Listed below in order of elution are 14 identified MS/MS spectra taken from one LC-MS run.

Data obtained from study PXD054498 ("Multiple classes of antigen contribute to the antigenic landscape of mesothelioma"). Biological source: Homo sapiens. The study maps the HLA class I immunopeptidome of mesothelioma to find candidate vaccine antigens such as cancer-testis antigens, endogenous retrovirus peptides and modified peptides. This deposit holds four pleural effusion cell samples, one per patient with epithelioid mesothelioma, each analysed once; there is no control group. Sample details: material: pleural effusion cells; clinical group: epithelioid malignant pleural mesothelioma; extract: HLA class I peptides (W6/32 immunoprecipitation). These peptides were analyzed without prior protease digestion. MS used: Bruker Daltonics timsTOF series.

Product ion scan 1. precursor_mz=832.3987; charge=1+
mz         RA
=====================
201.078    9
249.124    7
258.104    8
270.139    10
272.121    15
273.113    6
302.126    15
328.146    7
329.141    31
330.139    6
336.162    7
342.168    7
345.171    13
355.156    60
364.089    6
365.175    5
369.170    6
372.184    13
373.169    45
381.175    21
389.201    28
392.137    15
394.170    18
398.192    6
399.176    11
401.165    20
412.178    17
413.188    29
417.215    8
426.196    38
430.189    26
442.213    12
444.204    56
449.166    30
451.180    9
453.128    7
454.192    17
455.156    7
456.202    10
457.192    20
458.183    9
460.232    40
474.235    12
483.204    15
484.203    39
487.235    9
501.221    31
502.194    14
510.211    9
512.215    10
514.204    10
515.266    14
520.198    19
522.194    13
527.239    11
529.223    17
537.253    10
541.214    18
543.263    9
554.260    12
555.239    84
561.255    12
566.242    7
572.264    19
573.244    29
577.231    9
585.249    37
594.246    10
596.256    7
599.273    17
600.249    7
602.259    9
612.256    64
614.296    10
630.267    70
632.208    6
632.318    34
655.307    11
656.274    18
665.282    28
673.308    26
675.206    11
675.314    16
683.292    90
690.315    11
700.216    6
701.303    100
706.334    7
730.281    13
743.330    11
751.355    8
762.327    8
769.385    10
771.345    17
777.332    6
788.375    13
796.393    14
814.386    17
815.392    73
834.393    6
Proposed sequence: AEATAEGAL (confident, 99%)
Error: -7.2 ppm | Order not fixed by the main ion series: A1-E2
Annotation:
* 258.104 = internal AEG
* 272.121 = b3
* 302.126 = internal EAT
* 329.141 = internal AEGA
* 330.139 = internal AEGA 13C
* 345.171 = a4
* 355.156 = b4-H2O
* 373.169 = b4
* 389.201 = y4
* 426.196 = b5-H2O
* 444.204 = b5
* 460.232 = y5
* 555.239 = b6-H2O
* 573.244 = b6
* 612.256 = b7-H2O
* 630.267 = b7
* 632.318 = y7
* 673.308 = a8
* 683.292 = b8-H2O
* 701.303 = b8
* 814.386 = precursor-H2O

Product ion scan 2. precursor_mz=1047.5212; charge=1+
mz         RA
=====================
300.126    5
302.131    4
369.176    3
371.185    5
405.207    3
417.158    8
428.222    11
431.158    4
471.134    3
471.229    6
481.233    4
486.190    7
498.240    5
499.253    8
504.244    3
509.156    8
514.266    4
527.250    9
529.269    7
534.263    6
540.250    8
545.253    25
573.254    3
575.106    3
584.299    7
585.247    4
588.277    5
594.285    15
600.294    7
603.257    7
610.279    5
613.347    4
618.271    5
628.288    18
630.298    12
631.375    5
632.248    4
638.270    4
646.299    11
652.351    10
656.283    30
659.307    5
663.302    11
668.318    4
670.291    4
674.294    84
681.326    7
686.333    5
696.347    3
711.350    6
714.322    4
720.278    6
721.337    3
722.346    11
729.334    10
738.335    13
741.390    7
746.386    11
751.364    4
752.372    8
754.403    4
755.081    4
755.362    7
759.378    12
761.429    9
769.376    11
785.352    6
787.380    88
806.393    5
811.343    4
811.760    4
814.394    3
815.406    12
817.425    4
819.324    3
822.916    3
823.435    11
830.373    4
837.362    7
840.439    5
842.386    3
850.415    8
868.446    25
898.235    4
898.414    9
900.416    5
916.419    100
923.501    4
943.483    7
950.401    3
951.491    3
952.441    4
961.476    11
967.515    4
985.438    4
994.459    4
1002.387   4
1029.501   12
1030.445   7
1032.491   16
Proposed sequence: TEADKEIEL (confident, 99%)
Error: +0.7 ppm | Order not fixed by the main ion series: T1-E2
Annotation:
* 302.131 = b3
* 417.158 = b4
* 545.253 = b5
* 613.347 = y5-H2O
* 646.299 = a6
* 656.283 = b6-H2O
* 674.294 = b6
* 746.386 = y6
* 759.378 = a7
* 787.380 = b7
* 817.425 = y7
* 898.414 = b8-H2O
* 916.419 = b8
* 1029.501 = precursor-H2O

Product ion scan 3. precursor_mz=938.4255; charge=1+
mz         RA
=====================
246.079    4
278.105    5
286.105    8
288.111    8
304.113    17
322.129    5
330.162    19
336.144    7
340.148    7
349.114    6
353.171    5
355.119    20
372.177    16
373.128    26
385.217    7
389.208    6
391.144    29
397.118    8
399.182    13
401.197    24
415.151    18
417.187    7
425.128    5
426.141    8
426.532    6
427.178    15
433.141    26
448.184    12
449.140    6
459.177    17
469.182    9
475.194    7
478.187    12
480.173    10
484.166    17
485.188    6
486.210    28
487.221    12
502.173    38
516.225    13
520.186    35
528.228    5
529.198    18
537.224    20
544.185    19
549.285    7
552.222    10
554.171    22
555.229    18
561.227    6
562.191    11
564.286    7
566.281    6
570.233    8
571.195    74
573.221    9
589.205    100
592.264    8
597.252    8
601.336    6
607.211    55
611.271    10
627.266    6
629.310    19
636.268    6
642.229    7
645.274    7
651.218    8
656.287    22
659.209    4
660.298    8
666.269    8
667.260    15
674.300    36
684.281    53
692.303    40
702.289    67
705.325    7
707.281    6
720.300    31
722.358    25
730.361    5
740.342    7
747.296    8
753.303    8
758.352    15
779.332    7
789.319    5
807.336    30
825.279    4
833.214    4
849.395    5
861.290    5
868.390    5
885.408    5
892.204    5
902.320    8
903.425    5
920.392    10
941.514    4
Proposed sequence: SESSESISL (fairly confident, 85%); or SESSESLLS (doubtful, 10%)
Another sequence also explains some of the peaks.
Error: -6.2 ppm | Order not fixed by the main ion series: S1-E2
Annotation (best match):
* 304.113 = b3
* 373.128 = b4-H2O
* 391.144 = b4
* 502.173 = b5-H2O
* 520.186 = b5
* 589.205 = b6-H2O
* 607.211 = b6
* 692.303 = a7
* 702.289 = b7-H2O
* 720.300 = b7
* 722.358 = y7
* 779.332 = a8
* 789.319 = b8-H2O
* 807.336 = b8
Probable co-eluting peptide: LTDAIDEY, charge 1, m/z 939.43; its peaks: b3 330.162, b4 401.197, b6 629.310, b7 758.352

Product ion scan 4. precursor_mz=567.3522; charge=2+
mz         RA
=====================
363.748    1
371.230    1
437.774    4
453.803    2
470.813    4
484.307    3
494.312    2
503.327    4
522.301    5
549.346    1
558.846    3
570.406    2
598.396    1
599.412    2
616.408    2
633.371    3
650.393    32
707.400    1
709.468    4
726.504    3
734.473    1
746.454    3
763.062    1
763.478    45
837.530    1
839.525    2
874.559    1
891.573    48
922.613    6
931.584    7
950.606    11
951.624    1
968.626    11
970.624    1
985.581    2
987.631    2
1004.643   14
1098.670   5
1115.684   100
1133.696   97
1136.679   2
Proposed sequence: ELKIKRSLF (confident, 99%)
Error: -6.2 ppm | Order not fixed by the main ion series: R6-L8
Annotation:
* 371.230 = b3
* 437.774 = y7-NH3^2
* 484.307 = b4
* 494.312 = y8-NH3^2
* 522.301 = y4
* 558.846 = precursor-NH3^2
* 633.371 = y5-NH3
* 650.393 = y5
* 746.454 = y6-NH3
* 763.478 = y6
* 837.530 = b7-H2O
* 874.559 = y7-NH3
* 891.573 = y7
* 950.606 = b8-H2O
* 951.624 = b8-H2O 13C
* 968.626 = b8
* 987.631 = y8-NH3
* 1004.643 = y8
* 1133.696 = precursor

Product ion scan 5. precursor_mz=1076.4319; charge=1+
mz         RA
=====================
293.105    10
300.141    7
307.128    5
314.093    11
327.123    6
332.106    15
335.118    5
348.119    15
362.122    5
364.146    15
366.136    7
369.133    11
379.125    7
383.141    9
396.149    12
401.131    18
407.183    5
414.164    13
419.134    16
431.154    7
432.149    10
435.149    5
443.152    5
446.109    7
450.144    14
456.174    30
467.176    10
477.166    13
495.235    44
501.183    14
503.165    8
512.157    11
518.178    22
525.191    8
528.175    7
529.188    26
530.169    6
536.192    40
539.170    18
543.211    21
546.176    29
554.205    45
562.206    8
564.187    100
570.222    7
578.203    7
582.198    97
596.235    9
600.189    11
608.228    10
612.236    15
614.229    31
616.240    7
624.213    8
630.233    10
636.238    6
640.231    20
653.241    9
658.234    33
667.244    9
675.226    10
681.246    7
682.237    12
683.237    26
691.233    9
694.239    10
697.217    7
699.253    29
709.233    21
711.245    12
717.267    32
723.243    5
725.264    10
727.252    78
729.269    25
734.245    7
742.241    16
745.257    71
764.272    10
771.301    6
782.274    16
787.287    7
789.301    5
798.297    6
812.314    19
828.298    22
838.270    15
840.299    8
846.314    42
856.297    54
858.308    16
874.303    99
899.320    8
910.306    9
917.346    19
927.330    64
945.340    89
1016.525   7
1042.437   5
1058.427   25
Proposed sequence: SEDSYYEAL (confident, 99%)
Error: -9.3 ppm | Order not fixed by the main ion series: S1-D3
Annotation:
* 293.105 = internal YE
* 332.106 = b3
* 364.146 = internal YEA
* 396.149 = internal SYY-H2O
* 401.131 = b4-H2O
* 414.164 = internal SYY
* 419.134 = b4
* 456.174 = internal YYE
* 495.235 = y4
* 529.188 = internal DSYY
* 543.211 = internal SYYE
* 554.205 = a5
* 564.187 = b5-H2O
* 582.198 = b5
* 717.267 = a6
* 727.252 = b6-H2O
* 745.257 = b6
* 846.314 = a7
* 856.297 = b7-H2O
* 874.303 = b7
* 917.346 = a8
* 927.330 = b8-H2O
* 945.340 = b8
* 1058.427 = precursor-H2O

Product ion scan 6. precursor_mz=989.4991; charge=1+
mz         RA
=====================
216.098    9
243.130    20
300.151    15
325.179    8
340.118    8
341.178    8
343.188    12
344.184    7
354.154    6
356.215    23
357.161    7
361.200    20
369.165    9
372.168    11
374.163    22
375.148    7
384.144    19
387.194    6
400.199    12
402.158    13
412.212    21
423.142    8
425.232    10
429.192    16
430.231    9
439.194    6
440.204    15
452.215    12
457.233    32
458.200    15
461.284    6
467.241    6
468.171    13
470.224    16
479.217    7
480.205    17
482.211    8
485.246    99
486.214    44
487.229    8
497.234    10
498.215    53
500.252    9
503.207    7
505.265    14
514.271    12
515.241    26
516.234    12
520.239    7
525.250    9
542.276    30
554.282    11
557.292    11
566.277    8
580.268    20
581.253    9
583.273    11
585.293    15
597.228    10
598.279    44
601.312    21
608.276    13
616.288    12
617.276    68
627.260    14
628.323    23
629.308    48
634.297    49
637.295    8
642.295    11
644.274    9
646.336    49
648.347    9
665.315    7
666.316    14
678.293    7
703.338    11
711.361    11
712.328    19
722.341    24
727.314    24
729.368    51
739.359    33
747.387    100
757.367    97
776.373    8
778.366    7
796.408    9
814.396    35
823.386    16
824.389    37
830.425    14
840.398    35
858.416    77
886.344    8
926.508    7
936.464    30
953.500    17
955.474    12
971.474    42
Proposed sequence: IELEGSQTL (confident, 99%)
Error: -16.0 ppm | Order not fixed by the main ion series: I1-E2
Annotation:
* 216.098 = internal SQ
* 243.130 = b2
* 300.151 = internal LEG
* 356.215 = b3
* 361.200 = y3
* 372.168 = internal ELE
* 374.163 = internal GSQT
* 402.158 = internal EGSQ
* 429.192 = internal ELEG
* 430.231 = y4-H2O
* 467.241 = b4-H2O
* 485.246 = b4
* 505.265 = y5
* 542.276 = b5
* 601.312 = a6
* 616.288 = y6-H2O
* 617.276 = y6-NH3
* 629.308 = b6
* 634.297 = y6
* 729.368 = y7-H2O
* 739.359 = b7-H2O
* 747.387 = y7
* 757.367 = b7
* 830.425 = a8
* 840.398 = b8-H2O
* 858.416 = b8
* 971.474 = precursor-H2O

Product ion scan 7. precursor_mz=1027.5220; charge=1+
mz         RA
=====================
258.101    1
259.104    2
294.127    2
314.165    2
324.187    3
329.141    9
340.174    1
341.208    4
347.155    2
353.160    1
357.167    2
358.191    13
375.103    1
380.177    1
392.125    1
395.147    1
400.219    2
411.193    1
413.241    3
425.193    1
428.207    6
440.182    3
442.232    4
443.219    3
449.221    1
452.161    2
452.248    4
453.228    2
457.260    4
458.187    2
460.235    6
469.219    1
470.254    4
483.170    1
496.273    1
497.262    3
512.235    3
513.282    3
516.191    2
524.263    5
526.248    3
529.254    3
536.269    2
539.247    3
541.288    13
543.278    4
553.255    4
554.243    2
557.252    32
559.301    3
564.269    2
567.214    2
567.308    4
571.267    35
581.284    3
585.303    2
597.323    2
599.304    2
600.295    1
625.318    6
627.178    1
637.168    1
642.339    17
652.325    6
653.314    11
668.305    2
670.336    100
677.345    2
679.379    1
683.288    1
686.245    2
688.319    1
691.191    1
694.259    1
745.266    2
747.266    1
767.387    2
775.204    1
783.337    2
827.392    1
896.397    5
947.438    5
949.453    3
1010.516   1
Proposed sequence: IEAEQVPEL (confident, 98%)
Error: -8.4 ppm | Order not fixed by the main ion series: I1-A3
Annotation:
* 258.101 = internal EQ
* 314.165 = b3
* 329.141 = internal AEQ
* 357.167 = internal EQV
* 358.191 = y3
* 425.193 = b4-H2O
* 428.207 = internal AEQV
* 443.219 = b4
* 457.260 = y4
* 458.187 = internal EAEQ
* 543.278 = a5
* 553.255 = b5-H2O
* 554.243 = b5-NH3
* 567.308 = y5-H2O
* 571.267 = b5
* 585.303 = y5
* 642.339 = a6
* 652.325 = b6-H2O
* 653.314 = b6-NH3
* 670.336 = b6
* 767.387 = b7
* 896.397 = b8
* 1010.516 = precursor-NH3

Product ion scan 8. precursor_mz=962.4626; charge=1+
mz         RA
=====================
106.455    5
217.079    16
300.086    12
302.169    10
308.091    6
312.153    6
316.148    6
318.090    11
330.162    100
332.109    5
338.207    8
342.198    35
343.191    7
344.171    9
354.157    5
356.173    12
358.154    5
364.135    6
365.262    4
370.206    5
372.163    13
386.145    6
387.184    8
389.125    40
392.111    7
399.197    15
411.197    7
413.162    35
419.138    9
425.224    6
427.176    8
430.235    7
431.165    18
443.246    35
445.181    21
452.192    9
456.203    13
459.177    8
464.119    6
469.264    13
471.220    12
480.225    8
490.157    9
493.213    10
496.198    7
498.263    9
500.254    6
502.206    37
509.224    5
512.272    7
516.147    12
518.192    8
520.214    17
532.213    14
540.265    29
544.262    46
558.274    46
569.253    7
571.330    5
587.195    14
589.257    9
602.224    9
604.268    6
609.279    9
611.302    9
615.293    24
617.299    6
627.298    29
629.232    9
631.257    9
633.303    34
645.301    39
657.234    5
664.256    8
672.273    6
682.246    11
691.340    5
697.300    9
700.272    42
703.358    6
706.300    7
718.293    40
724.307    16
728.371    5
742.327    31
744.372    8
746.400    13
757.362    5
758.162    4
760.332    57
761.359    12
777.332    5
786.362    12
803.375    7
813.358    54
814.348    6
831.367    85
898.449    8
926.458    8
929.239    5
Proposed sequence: SELLDSDAL (confident, 99%)
Error: -5.3 ppm | Order not fixed by the main ion series: S1-E2
Annotation:
* 217.079 = b2
* 302.169 = a3
* 316.148 = internal LDS
* 318.090 = internal DSD
* 330.162 = b3
* 342.198 = internal LLD
* 387.184 = y4-H2O
* 389.125 = internal DSDA
* 443.246 = b4
* 502.206 = y5-H2O
* 520.214 = y5
* 540.265 = b5-H2O
* 558.274 = b5
* 615.293 = y6-H2O
* 617.299 = a6
* 627.298 = b6-H2O
* 633.303 = y6
* 645.301 = b6
* 728.371 = y7-H2O
* 742.327 = b7-H2O
* 746.400 = y7
* 760.332 = b7
* 803.375 = a8
* 813.358 = b8-H2O
* 814.348 = b8-H2O 13C
* 831.367 = b8

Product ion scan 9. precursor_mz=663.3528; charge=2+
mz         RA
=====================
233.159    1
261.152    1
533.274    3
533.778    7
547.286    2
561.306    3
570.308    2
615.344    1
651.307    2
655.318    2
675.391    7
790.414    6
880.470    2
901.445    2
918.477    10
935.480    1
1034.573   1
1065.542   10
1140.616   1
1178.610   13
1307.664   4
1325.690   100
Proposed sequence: FLFQDKRVSW (confident, 99%)
Error: -1.3 ppm | Order not fixed by the main ion series: R7-V8
Annotation:
* 233.159 = a2
* 261.152 = b2
* 533.274 = y8^2
* 547.286 = y4
* 561.306 = b9^2
* 651.307 = b5
* 675.391 = y5
* 790.414 = y6
* 901.445 = y7-NH3
* 918.477 = y7
* 1034.573 = b8
* 1065.542 = y8
* 1178.610 = y9
* 1325.690 = precursor

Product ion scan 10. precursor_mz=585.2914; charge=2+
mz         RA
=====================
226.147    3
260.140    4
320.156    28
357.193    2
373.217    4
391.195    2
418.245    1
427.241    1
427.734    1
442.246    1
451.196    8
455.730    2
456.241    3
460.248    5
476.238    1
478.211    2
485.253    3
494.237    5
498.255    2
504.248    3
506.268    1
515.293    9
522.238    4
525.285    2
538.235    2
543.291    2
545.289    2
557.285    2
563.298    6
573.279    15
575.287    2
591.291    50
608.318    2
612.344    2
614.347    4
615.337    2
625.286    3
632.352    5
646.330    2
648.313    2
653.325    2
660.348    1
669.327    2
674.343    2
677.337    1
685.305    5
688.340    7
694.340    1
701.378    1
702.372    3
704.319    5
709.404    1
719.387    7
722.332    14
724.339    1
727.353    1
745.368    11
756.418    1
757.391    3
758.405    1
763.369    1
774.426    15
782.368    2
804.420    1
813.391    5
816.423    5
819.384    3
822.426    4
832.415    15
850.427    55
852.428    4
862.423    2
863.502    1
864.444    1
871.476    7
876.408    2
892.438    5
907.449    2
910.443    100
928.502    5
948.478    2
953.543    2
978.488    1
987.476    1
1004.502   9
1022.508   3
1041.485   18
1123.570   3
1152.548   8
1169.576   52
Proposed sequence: KMPKFSMPGF (confident, 99%)
Error: -7.7 ppm | Order not fixed by the main ion series: P8-G9
Annotation:
* 260.140 = b2
* 320.156 = y3
* 357.193 = b3
* 373.217 = internal PKF
* 451.196 = y4
* 455.730 = y8^2
* 460.248 = internal PKFS
* 494.237 = b9-NH3^2
* 538.235 = y5
* 591.291 = internal PKFSM
* 614.347 = b5-H2O
* 615.337 = b5-NH3
* 632.352 = b5
* 685.305 = y6
* 688.340 = internal PKFSMP
* 701.378 = b6-H2O
* 702.372 = b6-NH3
* 719.387 = b6
* 813.391 = y7
* 822.426 = a7
* 832.415 = b7-H2O
* 850.427 = b7
* 892.438 = y8-H2O
* 910.443 = y8
* 987.476 = b9-NH3
* 1004.502 = b9
* 1041.485 = y9
* 1169.576 = precursor

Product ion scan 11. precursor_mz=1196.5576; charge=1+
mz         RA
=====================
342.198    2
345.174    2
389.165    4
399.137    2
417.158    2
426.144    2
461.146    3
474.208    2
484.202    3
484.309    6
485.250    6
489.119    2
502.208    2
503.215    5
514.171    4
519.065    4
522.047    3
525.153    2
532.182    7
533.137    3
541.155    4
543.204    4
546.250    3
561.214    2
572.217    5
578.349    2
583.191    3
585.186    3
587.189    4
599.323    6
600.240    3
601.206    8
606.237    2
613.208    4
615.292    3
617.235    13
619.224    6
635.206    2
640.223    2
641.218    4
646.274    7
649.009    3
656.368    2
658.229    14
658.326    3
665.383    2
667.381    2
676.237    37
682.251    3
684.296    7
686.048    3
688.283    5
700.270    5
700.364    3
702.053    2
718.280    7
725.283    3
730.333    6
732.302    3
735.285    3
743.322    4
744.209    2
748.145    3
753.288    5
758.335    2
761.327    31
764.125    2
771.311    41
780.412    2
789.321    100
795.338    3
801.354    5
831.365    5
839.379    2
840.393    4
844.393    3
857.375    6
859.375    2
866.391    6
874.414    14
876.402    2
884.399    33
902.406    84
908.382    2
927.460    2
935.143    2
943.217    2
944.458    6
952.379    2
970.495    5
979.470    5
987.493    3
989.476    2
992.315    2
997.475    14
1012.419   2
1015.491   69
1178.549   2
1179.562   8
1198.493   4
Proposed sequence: ATDEDSGILLY (confident, 99%)
Error: -8.8 ppm | Order not fixed by the main ion series: A1-E4
Annotation:
* 389.165 = a4
* 417.158 = b4
* 461.146 = internal TDED
* 514.171 = b5-H2O
* 532.182 = b5
* 578.349 = y5
* 601.206 = b6-H2O
* 619.224 = b6
* 658.229 = b7-H2O
* 665.383 = y6
* 676.237 = b7
* 761.327 = a8
* 771.311 = b8-H2O
* 780.412 = y7
* 789.321 = b8
* 874.414 = a9
* 884.399 = b9-H2O
* 902.406 = b9
* 987.493 = a10
* 997.475 = b10-H2O
* 1015.491 = b10
* 1178.549 = precursor-H2O

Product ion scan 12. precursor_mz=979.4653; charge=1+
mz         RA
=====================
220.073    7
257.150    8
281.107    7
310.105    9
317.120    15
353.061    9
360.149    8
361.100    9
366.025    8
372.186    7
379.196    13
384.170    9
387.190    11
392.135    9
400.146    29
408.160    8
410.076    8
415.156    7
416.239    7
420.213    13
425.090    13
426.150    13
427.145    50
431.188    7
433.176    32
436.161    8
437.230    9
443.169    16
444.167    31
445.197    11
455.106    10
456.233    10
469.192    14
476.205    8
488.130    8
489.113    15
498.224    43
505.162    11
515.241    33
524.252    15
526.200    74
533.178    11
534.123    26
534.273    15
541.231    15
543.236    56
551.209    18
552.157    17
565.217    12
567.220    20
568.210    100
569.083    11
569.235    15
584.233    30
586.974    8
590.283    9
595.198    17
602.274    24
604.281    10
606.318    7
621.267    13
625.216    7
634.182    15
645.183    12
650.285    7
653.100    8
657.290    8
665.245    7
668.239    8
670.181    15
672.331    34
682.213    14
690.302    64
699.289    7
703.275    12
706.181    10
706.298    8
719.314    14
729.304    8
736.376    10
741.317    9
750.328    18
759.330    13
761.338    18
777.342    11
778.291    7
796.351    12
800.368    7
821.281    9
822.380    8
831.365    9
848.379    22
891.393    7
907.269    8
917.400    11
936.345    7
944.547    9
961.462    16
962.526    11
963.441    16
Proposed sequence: QEADVFSAL (confident, 99%)
Error: -8.0 ppm | Order not fixed by the main ion series: Q1-D4
Annotation:
* 426.150 = b4-H2O
* 427.145 = b4-NH3
* 437.230 = y4
* 444.167 = b4
* 515.241 = a5
* 526.200 = b5-NH3
* 543.236 = b5
* 690.302 = b6
* 759.330 = b7-H2O
* 777.342 = b7
* 831.365 = b8-NH3
* 848.379 = b8
* 961.462 = precursor-H2O

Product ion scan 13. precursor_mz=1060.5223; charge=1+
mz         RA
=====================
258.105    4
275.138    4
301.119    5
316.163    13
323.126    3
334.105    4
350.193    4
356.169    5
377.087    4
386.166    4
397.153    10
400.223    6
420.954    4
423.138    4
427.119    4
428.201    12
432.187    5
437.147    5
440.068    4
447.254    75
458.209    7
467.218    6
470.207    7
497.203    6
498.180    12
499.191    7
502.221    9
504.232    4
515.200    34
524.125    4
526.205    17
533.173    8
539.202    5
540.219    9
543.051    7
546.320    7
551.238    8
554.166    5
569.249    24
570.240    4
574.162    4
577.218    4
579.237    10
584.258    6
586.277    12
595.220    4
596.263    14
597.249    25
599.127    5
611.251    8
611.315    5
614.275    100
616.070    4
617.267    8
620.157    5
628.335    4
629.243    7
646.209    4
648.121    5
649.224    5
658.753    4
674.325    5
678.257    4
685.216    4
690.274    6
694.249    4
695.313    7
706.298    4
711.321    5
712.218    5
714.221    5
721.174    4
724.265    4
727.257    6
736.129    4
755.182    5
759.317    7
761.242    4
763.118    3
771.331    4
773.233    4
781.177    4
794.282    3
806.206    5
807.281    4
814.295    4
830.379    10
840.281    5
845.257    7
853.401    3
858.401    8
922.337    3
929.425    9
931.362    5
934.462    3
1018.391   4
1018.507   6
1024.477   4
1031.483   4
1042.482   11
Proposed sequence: GEAQEVPFAL (confident, 99%)
Error: -8.2 ppm | Order not fixed by the main ion series: G1-A3
Annotation:
* 258.105 = b3
* 316.163 = internal PFA
* 386.166 = b4
* 447.254 = y4
* 498.180 = b5-NH3
* 499.191 = b5-NH3 13C
* 515.200 = b5
* 546.320 = y5
* 586.277 = a6
* 596.263 = b6-H2O
* 597.249 = b6-NH3
* 614.275 = b6
* 711.321 = b7
* 858.401 = b8
* 929.425 = b9

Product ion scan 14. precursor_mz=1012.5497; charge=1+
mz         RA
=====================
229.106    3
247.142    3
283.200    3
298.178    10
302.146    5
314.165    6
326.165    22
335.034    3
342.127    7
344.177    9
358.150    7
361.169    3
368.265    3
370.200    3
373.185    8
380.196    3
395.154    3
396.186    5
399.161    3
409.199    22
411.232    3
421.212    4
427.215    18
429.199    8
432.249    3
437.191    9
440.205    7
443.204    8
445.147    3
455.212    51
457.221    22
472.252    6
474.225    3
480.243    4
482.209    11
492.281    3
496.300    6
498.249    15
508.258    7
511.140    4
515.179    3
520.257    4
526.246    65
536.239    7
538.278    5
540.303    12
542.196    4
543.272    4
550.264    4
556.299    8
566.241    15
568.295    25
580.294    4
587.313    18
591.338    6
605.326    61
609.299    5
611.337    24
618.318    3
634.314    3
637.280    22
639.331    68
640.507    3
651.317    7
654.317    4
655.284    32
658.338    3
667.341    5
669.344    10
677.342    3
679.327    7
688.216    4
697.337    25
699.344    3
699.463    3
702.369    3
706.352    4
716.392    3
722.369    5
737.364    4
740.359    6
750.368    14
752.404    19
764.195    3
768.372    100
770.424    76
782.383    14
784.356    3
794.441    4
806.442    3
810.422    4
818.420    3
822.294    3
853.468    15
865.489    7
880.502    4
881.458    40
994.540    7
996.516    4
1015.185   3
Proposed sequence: IEPDIEALL (confident, 99%)
Error: -6.3 ppm | Order not fixed by the main ion series: I1-E2, P3-D4
Annotation:
* 314.165 = internal IEA
* 326.165 = internal PDI
* 342.127 = internal EPD
* 427.215 = a4
* 429.199 = internal DIEA
* 455.212 = b4
* 526.246 = internal PDIEA
* 540.303 = a5
* 568.295 = b5
* 639.331 = internal PDIEAL
* 669.344 = a6
* 679.327 = b6-H2O
* 697.337 = b6
* 750.368 = b7-H2O
* 768.372 = b7
* 770.424 = y7
* 853.468 = a8
* 881.458 = b8
* 994.540 = precursor-H2O